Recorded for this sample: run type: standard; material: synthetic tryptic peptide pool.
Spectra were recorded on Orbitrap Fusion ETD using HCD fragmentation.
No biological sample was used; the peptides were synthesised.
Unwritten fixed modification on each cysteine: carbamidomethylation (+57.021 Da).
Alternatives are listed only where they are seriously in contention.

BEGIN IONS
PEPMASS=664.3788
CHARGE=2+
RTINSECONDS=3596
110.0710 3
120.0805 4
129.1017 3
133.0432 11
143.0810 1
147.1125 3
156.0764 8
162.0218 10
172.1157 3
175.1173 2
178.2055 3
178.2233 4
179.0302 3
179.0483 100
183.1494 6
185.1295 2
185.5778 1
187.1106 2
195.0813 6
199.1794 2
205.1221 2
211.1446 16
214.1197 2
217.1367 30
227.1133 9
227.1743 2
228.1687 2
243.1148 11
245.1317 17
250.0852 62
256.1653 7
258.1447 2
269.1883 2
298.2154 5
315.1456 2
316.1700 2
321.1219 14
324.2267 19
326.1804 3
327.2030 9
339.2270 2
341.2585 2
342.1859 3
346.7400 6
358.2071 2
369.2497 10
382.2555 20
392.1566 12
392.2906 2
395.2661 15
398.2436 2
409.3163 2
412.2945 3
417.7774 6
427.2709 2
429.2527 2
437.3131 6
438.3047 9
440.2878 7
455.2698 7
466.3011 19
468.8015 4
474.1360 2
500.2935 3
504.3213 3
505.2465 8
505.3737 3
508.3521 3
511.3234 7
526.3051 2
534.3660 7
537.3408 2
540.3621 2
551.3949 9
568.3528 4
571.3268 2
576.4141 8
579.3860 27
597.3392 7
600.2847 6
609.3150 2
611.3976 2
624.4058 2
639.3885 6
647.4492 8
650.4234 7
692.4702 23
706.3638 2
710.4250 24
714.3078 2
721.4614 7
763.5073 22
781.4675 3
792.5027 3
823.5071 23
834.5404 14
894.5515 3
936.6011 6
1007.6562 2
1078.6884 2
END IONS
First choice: MLPLLAALLAAAC (confidence 0.99)
Modifications: only the fixed ones
Elemental formula: C60H106N14O15S2
Precursor error: +2.0 ppm
Matched intensity: 60%
Bonds covered: 11 of 12
Order not fixed by the main ion series: M1-L2
Ions assigned: {"179.0483": "y1", "250.0852": "y2", "321.1219": "y3", "392.1566": "y4", "505.2465": "y5", "245.1317": "b2", "342.1859": "b3", "455.2698": "b4", "568.3528": "b5", "639.3885": "b6", "710.4250": "b7", "823.5071": "b8", "936.6011": "b9", "1078.6884": "b11", "217.1367": "a2", "427.2709": "a4", "540.3621": "a5", "611.3976": "a6", "143.0810": "int. AA", "183.1494": "int. LP-CO", "185.1295": "int. LA", "199.1794": "int. LL-CO", "211.1446": "int. LP", "214.1197": "int. AAA", "227.1743": "int. LL", "256.1653": "int. LAA", "298.2154": "int. LLA", "324.2267": "int. LPL", "327.2030": "int. LAAA", "369.2497": "int. LLAA", "395.2661": "int. PLLA", "437.3131": "int. LPLL", "466.3011": "int. PLLAA", "579.3860": "int. PLLAAL", "133.0432": "imm. C(cam)"}